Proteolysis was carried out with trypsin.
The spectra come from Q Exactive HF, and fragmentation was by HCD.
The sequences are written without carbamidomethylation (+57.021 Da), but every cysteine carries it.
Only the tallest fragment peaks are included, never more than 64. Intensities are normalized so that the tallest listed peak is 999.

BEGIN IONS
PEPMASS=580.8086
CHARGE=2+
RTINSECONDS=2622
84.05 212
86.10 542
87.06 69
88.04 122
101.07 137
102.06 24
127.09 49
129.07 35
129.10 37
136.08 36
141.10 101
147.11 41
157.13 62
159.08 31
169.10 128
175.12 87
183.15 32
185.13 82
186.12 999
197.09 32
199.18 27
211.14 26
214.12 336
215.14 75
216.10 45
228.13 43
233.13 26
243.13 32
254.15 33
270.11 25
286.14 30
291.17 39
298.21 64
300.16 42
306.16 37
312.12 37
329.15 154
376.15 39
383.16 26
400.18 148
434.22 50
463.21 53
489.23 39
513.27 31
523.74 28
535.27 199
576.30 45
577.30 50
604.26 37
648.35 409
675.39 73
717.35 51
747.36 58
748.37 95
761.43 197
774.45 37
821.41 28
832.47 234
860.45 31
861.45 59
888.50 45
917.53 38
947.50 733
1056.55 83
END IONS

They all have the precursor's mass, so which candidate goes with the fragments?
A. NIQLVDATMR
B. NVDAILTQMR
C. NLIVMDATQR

B, NVDAILTQMR.

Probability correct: 99%
What each peak is: imm(Q-NH3) 84.05, imm(L/I) 86.10, a1 87.06, imm(D) 88.04, imm(Q) 101.07, internal AI-CO 157.13, y1 175.12, internal AI 185.13, a2 186.12, b2-NH3 197.09, b2 214.12, internal LT 215.14, internal VDA 286.14, internal AIL 298.21, internal DAI 300.16, y2 306.16, b3-NH3 312.12, b3 329.15, b4-NH3 383.16, b4 400.18, y3 434.22, b5 513.27, y4 535.27, y5 648.35, y6 761.43, y7 832.47, y8 947.50